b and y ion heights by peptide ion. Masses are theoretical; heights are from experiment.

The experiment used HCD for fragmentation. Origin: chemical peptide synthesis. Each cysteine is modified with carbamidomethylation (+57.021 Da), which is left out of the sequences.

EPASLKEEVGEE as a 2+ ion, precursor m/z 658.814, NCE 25
mz:148.060; height:100; ann:y1
mz:227.103; height:3; ann:b2
mz:277.103; height:15; ann:y2
mz:298.140; height:2; ann:b3
mz:334.124; height:44; ann:y3
mz:385.172; height:1; ann:b4
mz:433.193; height:13; ann:y4
mz:498.256; height:2; ann:b5
mz:545.767; height:1; ann:y10 2+
mz:585.288; height:5; ann:b11 2+
mz:594.293; height:6; ann:y11 2+
mz:691.278; height:2; ann:y6
mz:819.373; height:12; ann:y7
mz:884.436; height:1; ann:b8
mz:932.457; height:5; ann:y8
mz:983.504; height:4; ann:b9
mz:1019.489; height:5; ann:y9
mz:1040.526; height:2; ann:b10
mz:1090.526; height:4; ann:y10
mz:1169.568; height:2; ann:b11

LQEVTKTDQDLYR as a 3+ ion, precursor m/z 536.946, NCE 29
mz:175.119; height:17; ann:y1
mz:242.150; height:24; ann:b2
mz:338.182; height:4; ann:y2
mz:371.193; height:5; ann:b3
mz:451.266; height:22; ann:y3
mz:519.764; height:23; ann:y8 2+
mz:566.293; height:7; ann:y4
mz:570.288; height:44; ann:y9 2+
mz:619.822; height:18; ann:y10 2+
mz:684.344; height:100; ann:y11 2+
mz:694.352; height:17; ann:y5
mz:748.373; height:20; ann:y12 2+
mz:809.379; height:22; ann:y6
mz:910.427; height:50; ann:y7
mz:1038.521; height:14; ann:y8
mz:1139.569; height:7; ann:y9

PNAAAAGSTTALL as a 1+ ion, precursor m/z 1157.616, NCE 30
mz:212.103; height:32; ann:b2
mz:283.140; height:93; ann:b3
mz:354.177; height:85; ann:b4
mz:425.214; height:100; ann:b5
mz:496.251; height:71; ann:b6
mz:553.273; height:36; ann:b7
mz:640.305; height:28; ann:b8
mz:741.353; height:26; ann:b9

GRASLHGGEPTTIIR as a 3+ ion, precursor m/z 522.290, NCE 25
mz:175.119; height:5; ann:y1
mz:288.203; height:1; ann:y2
mz:311.675; height:45; ann:b6 2+
mz:340.185; height:18; ann:b7 2+
mz:350.721; height:34; ann:y6 2+
mz:368.696; height:14; ann:b8 2+
mz:401.287; height:1; ann:y3
mz:433.217; height:100; ann:b9 2+
mz:472.264; height:1; ann:y9 2+
mz:481.744; height:5; ann:b10 2+
mz:485.283; height:16; ann:b5
mz:502.335; height:5; ann:y4
mz:532.268; height:2; ann:b11 2+
mz:540.793; height:9; ann:y10 2+
mz:582.791; height:3; ann:b12 2+
mz:603.382; height:5; ann:y5
mz:622.342; height:7; ann:b6
mz:639.333; height:3; ann:b13 2+
mz:676.370; height:2; ann:y13 2+
mz:700.435; height:50; ann:y6
mz:829.478; height:3; ann:y7
mz:865.427; height:12; ann:b9
mz:886.499; height:7; ann:y8
mz:943.521; height:23; ann:y9

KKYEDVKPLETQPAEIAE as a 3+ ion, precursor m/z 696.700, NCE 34
mz:129.102; height:30; ann:b2 2+
mz:148.060; height:100; ann:y1
mz:219.098; height:90; ann:y2
mz:257.197; height:13; ann:b2
mz:332.182; height:5; ann:y3
mz:420.261; height:5; ann:b3
mz:446.250; height:1; ann:b7 2+
mz:549.303; height:5; ann:b4
mz:615.840; height:9; ann:b10 2+
mz:629.314; height:3; ann:y6
mz:664.330; height:13; ann:b5
mz:666.364; height:11; ann:b11 2+
mz:712.885; height:7; ann:y13 2+
mz:730.393; height:66; ann:b12 2+
mz:763.398; height:28; ann:b6
mz:770.399; height:3; ann:y14 2+
mz:778.920; height:4; ann:b13 2+
mz:814.438; height:25; ann:b14 2+
mz:878.959; height:47; ann:b15 2+
mz:891.493; height:14; ann:b7
mz:935.501; height:8; ann:b16 2+
mz:988.546; height:2; ann:b8
mz:1101.630; height:2; ann:b9
mz:1230.673; height:4; ann:b10
mz:1331.721; height:3; ann:b11
mz:1459.779; height:7; ann:b12